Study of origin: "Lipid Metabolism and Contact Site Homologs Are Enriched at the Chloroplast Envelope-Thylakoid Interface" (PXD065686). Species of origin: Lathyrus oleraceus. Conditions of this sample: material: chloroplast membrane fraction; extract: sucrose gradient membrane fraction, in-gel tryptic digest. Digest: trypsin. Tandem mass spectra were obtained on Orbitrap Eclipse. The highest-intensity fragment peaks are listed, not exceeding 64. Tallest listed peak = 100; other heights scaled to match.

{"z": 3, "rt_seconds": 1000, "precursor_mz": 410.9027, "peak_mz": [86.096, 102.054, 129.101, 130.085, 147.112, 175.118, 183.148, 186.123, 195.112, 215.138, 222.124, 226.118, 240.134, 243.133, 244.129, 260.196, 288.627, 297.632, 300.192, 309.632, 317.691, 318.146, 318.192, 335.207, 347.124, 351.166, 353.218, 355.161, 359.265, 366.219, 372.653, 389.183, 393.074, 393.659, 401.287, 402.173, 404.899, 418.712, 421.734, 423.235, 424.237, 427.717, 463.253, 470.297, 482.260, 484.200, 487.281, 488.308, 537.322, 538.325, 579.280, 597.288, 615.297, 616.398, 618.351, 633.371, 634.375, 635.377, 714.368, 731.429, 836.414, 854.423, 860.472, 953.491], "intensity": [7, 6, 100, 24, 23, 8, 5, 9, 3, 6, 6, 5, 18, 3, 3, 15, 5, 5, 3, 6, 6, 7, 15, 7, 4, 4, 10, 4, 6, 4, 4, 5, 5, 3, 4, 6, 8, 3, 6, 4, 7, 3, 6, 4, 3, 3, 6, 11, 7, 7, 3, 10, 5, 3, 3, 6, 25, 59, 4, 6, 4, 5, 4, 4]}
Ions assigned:
86.096 → imm(L/I)
102.054 → a1
129.101 → y1-H2O
130.085 → y1-NH3
147.112 → y1
240.134 → b2-H2O
260.196 → y2
300.192 → y5-NH3++
353.218 → b3-H2O
359.265 → y3
366.219 → y6++
404.899 → prec-H2O+++
421.734 → y7-H2O++
427.717 → b7-H2O++
470.297 → y4-H2O
482.260 → b4-H2O
487.281 → y8++
488.308 → y4
597.288 → b5-H2O
615.297 → b5
616.398 → y5
731.429 → y6
854.423 → b7-H2O
860.472 → y7
953.491 → b8-H2O
Sequences that fit:
1. EKLEDKEVLK: 99%
Theoretical neutral mass: 1229.6867 Da
Share of listed intensity explained: 51%
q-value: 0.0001
Taxon: Pisum sativum
Neutral mass: 1229.686 Da
Order taken from the database: E1-K2